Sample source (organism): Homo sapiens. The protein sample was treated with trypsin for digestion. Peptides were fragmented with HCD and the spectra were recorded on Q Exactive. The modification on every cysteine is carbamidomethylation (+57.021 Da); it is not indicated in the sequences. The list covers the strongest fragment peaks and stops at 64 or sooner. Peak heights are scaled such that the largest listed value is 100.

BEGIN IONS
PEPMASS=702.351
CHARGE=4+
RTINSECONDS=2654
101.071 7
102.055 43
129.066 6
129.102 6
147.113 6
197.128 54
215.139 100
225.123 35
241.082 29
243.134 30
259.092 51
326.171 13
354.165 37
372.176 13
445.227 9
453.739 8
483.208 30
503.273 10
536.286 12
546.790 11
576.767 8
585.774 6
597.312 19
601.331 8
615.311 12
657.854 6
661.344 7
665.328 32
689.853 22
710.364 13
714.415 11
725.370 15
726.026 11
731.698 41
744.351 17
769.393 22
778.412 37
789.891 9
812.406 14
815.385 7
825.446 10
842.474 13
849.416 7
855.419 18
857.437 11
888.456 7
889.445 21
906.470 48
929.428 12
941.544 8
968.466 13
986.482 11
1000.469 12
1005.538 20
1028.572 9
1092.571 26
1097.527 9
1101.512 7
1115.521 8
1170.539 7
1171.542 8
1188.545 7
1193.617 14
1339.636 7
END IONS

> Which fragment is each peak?
147.113 [y1 +K], 536.286 [y4 +M[Oxidation]NK], 665.328 [y5 +E], 778.412 [y6 +I], 906.470 [y7 +Q], 453.739 [y7^2], 1005.538 [y8 +V], 503.273 [y8^2], 1092.571 [y9 +S], 546.790 [y9^2], 1193.617 [y10 +T], 597.312 [y10^2], 661.344 [y12^2 +GA], 689.853 [y13^2 +G], 725.370 [y14^2 +A], 789.891 [y15^2 +E], 731.698 [y20^3], 769.393 [y21^3 +I], 812.406 [y22^3 +E], 855.419 [y23^3 +E], 243.134 [b2 +EL], 372.176 [b3 +E], 986.482 [b8], 129.102 [y1-18], 601.331 [y5-64], 714.415 [y6-64], 842.474 [y7-64], 888.456 [y7-18], 889.445 [y7-17], 445.227 [y7-17^2], 941.544 [y8-64], 1028.572 [y9-64], 657.854 [y13-64^2], 225.123 [b2-18], 354.165 [b3-18], 483.208 [b4-18], 968.466 [b8-18], 1339.636 [b11-18], 102.055 [a1], 215.139 [a2], 129.066 [int AG], 241.082 [int EE-18], 259.092 [int EE], 101.071 [Q immonium]

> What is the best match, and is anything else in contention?
- ELEEISERLEEAGGATSVQIEM[Oxidation]NKK	0.99

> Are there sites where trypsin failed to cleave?
2 (after R8 and K24).

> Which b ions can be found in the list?
b2, b3 and b8.

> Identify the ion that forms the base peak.
The signal at m/z 215.139 is annotated a2: the first 2 residues (EL), charge 1+, minus CO.

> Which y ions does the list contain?
y1, y4, y5, y6, y7, y8, y9, y10, y12, y13, y14, y15, y20, y21, y22 and y23.